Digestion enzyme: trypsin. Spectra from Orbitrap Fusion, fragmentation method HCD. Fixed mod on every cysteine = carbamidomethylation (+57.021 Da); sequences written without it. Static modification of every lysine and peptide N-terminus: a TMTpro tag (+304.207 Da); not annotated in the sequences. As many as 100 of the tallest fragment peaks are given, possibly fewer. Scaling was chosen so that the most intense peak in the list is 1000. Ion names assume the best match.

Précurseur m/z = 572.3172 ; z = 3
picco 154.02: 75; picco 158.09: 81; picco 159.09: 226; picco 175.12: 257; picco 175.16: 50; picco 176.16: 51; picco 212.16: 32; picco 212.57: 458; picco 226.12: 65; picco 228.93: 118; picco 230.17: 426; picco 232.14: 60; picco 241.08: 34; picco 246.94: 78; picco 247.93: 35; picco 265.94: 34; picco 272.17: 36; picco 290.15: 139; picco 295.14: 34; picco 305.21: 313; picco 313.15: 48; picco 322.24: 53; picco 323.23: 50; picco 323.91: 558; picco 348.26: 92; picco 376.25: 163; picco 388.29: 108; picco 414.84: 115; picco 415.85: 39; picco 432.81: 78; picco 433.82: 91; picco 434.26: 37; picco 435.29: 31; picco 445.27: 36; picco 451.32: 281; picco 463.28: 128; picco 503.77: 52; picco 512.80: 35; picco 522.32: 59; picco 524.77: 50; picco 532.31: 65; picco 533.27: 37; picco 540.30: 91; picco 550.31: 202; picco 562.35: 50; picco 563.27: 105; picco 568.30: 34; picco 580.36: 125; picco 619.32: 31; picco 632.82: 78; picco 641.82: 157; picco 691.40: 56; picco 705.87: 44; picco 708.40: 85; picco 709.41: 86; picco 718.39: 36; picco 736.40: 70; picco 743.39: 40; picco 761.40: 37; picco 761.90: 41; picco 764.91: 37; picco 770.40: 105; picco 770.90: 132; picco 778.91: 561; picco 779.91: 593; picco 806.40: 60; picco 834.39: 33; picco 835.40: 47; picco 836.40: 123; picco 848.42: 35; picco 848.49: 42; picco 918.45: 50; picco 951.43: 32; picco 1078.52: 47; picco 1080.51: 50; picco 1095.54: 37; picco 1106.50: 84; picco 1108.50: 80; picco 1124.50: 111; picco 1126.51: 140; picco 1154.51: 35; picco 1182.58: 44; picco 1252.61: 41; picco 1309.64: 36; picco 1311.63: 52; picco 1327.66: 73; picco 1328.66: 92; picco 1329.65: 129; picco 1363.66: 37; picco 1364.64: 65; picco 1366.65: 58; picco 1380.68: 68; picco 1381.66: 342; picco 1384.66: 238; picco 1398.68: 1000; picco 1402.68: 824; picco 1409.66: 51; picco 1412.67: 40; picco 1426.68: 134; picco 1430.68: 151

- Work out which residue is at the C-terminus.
  That is lysine (K).

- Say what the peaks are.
  y1 +K (451.32), y2 +E (580.36), y3 +E (709.41), b1 +A (376.25), b2 +S (463.28), b3 +S (550.31), b4 +W (736.40), b6++ +NR (503.77), b7++ +E (568.30), b8++ +E (632.82), y2-H2O (562.35), y3-H2O (691.40), y4-NH3 (848.49), b2-H2O (445.27), b3-H2O (532.31), b4-H2O (718.39), a1 (348.26), a2 (435.29), a3 (522.32), a4 (708.40), immonium W (159.09), intact tag (305.21)

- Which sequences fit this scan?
  ASSWNREEK - 99%

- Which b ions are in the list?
  b1, b2, b3, b4, b6, b7 and b8.

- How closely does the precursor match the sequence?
  Error +0.1 ppm vs. calculated m/z 572.3171.